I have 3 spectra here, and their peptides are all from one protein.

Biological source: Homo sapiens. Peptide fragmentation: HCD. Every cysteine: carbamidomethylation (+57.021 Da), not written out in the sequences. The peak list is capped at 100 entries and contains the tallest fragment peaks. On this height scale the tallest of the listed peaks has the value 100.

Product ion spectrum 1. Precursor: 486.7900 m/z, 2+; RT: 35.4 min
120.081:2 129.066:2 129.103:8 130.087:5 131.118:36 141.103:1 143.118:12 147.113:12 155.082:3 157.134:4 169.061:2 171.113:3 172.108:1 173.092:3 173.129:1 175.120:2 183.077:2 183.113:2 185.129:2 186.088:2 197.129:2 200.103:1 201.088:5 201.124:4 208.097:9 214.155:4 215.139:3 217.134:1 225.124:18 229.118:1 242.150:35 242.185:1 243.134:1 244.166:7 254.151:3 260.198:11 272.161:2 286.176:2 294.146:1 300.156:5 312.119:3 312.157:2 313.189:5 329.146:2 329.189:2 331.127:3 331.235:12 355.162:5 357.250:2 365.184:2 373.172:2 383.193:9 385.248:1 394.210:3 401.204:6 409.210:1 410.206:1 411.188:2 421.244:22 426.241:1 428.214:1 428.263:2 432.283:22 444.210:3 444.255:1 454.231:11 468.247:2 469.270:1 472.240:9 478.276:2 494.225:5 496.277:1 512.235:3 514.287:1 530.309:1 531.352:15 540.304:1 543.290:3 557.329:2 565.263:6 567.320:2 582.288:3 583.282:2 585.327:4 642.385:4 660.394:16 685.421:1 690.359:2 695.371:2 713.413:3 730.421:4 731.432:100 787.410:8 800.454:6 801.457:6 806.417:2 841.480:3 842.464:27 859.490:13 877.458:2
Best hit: LQAEVTALK, 0.99
Annotated peaks: [(129.103, "y1-H2O"), (130.087, "y1-NH3"), (147.113, "y1"), (155.082, "internal-TA-H2O"), (157.134, "internal-AL-CO"), (172.108, "internal-QA-CO"), (173.092, "internal-TA"), (173.129, "internal-VT-CO"), (183.077, "internal-AE-H2O"), (183.113, "internal-VT-H2O"), (185.129, "internal-AL"), (200.103, "internal-QA"), (201.088, "internal-AE"), (201.124, "internal-VT"), (214.155, "a2"), (225.124, "b2-NH3"), (229.118, "internal-EV"), (242.150, "b2"), (242.185, "y2-H2O"), (254.151, "internal-VTA-H2O"), (260.198, "y2"), (272.161, "internal-VTA"), (286.176, "internal-TAL"), (300.156, "internal-AEV"), (313.189, "b3"), (329.146, "internal-QAE"), (331.235, "y3"), (385.248, "internal-VTAL"), (401.204, "internal-AEVT"), (421.244, "y8-H2O^2"), (428.214, "internal-QAEV"), (432.283, "y4"), (478.276, "precursor-NH3^2"), (531.352, "y5"), (642.385, "y6-H2O"), (660.394, "y6"), (695.371, "b7-H2O"), (731.432, "y7"), (841.480, "y8-H2O"), (842.464, "y8-NH3"), (859.490, "y8")]

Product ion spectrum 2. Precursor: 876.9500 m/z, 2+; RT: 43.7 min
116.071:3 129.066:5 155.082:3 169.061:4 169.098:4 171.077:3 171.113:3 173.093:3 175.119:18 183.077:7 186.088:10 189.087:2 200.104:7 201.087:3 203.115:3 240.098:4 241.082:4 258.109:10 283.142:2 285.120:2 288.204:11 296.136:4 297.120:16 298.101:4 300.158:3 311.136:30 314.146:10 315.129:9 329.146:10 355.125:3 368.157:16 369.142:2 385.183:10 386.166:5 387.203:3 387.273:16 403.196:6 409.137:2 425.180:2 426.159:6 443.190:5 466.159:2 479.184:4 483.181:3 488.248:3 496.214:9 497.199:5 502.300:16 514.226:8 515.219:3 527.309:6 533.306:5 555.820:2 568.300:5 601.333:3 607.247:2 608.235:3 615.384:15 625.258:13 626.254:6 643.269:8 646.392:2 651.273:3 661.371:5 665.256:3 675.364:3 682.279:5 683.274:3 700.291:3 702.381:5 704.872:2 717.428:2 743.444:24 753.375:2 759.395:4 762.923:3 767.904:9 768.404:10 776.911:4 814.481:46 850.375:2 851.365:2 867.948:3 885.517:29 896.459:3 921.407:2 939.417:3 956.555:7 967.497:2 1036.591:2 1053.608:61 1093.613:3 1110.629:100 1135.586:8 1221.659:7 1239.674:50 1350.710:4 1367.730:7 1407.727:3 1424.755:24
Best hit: EAQGQEGPAAAQLDVLR, 0.99
Annotated peaks: [(155.082, "internal-GP"), (169.098, "internal-PA"), (173.093, "a2"), (175.119, "y1"), (183.077, "b2-H2O"), (186.088, "internal-QG"), (200.104, "internal-AQ"), (201.087, "b2"), (240.098, "internal-QE-H2O"), (258.109, "internal-QE"), (288.204, "y2"), (297.120, "internal-GQE-H2O"), (311.136, "b3-H2O"), (314.146, "internal-QGQ"), (315.129, "internal-GQE"), (329.146, "b3"), (368.157, "b4-H2O"), (369.142, "b4-NH3"), (385.183, "internal-AQGQ"), (386.166, "b4"), (387.273, "y3"), (443.190, "internal-QGQE"), (496.214, "b5-H2O"), (497.199, "b5-NH3"), (502.300, "y4"), (514.226, "b5"), (527.309, "y10^2"), (555.820, "y11^2"), (615.384, "y5"), (625.258, "b6-H2O"), (643.269, "b6"), (675.364, "y13-H2O^2"), (682.279, "b7-H2O"), (700.291, "b7"), (743.444, "y6"), (767.904, "y15-H2O^2"), (768.404, "y15-H2O^2 M+1"), (776.911, "y15^2"), (814.481, "y7"), (850.375, "b9-H2O"), (867.948, "precursor-H2O^2"), (885.517, "y8"), (921.407, "b10-H2O"), (939.417, "b10"), (956.555, "y9"), (1053.608, "y10"), (1093.613, "y11-NH3"), (1110.629, "y11"), (1221.659, "y12-H2O"), (1239.674, "y12"), (1350.710, "y13-NH3"), (1367.730, "y13"), (1407.727, "y14-NH3"), (1424.755, "y14")]

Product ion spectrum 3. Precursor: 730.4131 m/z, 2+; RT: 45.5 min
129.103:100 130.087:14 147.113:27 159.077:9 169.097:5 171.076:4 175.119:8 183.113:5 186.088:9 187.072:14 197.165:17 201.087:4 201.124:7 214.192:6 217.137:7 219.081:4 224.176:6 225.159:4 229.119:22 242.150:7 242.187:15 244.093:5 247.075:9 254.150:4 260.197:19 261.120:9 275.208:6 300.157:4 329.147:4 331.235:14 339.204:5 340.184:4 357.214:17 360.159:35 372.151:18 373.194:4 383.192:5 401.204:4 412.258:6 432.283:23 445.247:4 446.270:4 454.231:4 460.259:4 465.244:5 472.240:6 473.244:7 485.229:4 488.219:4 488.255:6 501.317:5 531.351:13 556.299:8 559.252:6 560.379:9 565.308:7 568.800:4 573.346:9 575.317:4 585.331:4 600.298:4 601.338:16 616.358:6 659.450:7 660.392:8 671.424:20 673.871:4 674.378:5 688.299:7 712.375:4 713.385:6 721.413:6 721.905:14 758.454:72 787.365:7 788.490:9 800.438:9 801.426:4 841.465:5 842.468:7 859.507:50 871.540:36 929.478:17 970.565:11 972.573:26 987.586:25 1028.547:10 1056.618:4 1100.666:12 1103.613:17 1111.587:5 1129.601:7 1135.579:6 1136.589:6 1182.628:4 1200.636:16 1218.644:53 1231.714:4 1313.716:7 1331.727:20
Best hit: KIDMLQAEVTALK, 0.99
Annotated peaks: [(129.103, "y1-H2O"), (130.087, "y1-NH3"), (147.113, "y1"), (214.192, "a2"), (224.176, "b2-H2O"), (225.159, "b2-NH3"), (242.187, "b2"), (260.197, "y2"), (300.157, "internal-AEV"), (329.147, "internal-QAE"), (331.235, "y3"), (339.204, "b3-H2O"), (340.184, "b3-NH3"), (357.214, "b3"), (360.159, "internal-IDM"), (373.194, "internal-MLQ"), (401.204, "internal-AEVT"), (432.283, "y4"), (460.259, "a4"), (465.244, "b8^2"), (473.244, "internal-IDML"), (488.219, "internal-DMLQ"), (488.255, "b4"), (531.351, "y5"), (556.299, "b10-H2O^2"), (573.346, "a5"), (601.338, "b5"), (660.392, "y6"), (712.375, "b6-NH3"), (721.413, "precursor-H2O^2"), (721.905, "precursor-NH3^2"), (800.438, "b7"), (842.468, "y8-NH3"), (929.478, "b8"), (972.573, "y9"), (1028.547, "b9"), (1103.613, "y10"), (1111.587, "b10-H2O"), (1129.601, "b10"), (1182.628, "b11-H2O"), (1200.636, "b11"), (1218.644, "y11"), (1313.716, "b12"), (1331.727, "y12")]

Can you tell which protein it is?
Guanine nucleotide exchange factor for Rab-3A (RAB3IL1, Q8TBN0).

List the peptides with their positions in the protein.
EAQGQEGPAAAQLDVLR (47-63), KIDMLQAEVTALK (146-158), LQAEVTALK (150-158).

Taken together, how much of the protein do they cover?
30 of 382 residues; coverage 8%.